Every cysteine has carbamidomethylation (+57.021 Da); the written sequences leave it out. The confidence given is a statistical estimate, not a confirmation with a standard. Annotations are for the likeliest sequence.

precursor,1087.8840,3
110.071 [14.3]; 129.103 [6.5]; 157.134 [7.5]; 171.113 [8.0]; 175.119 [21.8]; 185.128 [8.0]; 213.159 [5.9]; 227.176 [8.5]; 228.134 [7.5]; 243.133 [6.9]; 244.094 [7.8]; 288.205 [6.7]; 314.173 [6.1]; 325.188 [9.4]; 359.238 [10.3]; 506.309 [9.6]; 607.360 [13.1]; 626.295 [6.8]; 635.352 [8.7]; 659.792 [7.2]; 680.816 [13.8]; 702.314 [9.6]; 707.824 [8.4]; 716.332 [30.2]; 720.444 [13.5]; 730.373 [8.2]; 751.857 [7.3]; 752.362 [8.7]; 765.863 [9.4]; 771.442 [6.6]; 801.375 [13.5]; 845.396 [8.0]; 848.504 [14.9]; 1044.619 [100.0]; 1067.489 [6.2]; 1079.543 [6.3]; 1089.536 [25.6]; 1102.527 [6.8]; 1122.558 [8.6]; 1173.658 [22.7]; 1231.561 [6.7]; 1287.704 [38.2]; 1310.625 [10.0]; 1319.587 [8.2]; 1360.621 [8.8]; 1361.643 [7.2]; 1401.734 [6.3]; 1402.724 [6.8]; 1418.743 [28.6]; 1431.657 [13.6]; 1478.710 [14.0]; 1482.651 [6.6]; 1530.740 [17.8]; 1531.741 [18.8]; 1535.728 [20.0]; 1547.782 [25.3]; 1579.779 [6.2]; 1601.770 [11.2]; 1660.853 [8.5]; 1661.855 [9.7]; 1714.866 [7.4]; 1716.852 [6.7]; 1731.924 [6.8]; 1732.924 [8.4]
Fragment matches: {"1044.619": "y9", "1287.704": "y11", "716.332": "b13^2", "1418.743": "y12", "1547.782": "y13", "1173.658": "y10", "175.119": "y1", "1535.728": "b28-NH3^2", "1531.741": "b14 13C", "1530.740": "b14", "848.504": "y7", "1478.710": "b27-H2O^2", "680.816": "b12^2", "1431.657": "b13", "720.444": "y6", "801.375": "b15^2", "607.360": "y5", "1601.770": "b15", "359.238": "y3", "1661.855": "y14 13C", "506.309": "y4", "765.863": "b14^2", "325.188": "int(PVQ)", "1360.621": "b12", "635.352": "y11-H2O^2", "1660.853": "y14", "707.824": "b13-NH3^2", "1732.924": "y15 13C", "730.373": "b7", "185.128": "int(AI)", "171.113": "int(AV)", "845.396": "b8", "244.094": "int(NE)", "157.134": "int(AI-CO)", "228.134": "int(VQ)", "1714.866": "b16", "243.133": "int(IE)", "1102.527": "b10", "1731.924": "y15", "1231.561": "b11", "288.205": "y2", "1401.734": "y12-NH3", "314.173": "int(AIE)"}
Assignment: LSQTSNVDKEEEAVAIEMNEPVQLTFALR (confidence 99%)
Backbone bonds with an ion: 20 of 28; From protein: Proliferating cell nuclear antigen (PCNA, Q3ZBW4); Position in protein: 182-210; Taxon: Bos taurus; Order taken from the database: L1-V7, K9-E10, P21-V22

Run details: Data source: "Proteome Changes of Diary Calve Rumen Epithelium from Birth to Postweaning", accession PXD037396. Source species: Bos taurus. Recorded for this sample: strain: Holstein; material: rumen epithelium. Protease: trypsin. The measurements used Q Exactive HF as the mass spectrometer and HCD for fragmentation.